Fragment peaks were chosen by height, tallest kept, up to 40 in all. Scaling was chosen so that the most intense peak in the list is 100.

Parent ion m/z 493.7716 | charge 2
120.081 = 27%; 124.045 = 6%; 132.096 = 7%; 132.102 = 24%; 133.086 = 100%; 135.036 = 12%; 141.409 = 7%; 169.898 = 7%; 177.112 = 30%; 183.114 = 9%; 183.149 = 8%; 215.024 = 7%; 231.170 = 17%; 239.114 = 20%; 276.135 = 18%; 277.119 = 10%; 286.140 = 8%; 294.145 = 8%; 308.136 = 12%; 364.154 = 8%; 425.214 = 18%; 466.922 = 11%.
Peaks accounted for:
132.102 y1
239.114 b2
425.214 b4
231.170 y2
308.136 b3-H2O
Top candidate: THSVLSMVL [almost certain]
Modified residues: none
Chemical formula: C43H75N11O13S
Matched intensity: 24%
Bond coverage: 4 of 8
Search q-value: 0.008
Organism: Homo sapiens

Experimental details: Sample source (organism): Homo sapiens. Sample details: material: primary tumor tissue (colon); clinical group: colorectal adenocarcinoma; extract: HLA class I peptides (W6/32 immunoprecipitation). Enzyme: none (no digestion step). Spectra from Orbitrap Ascend.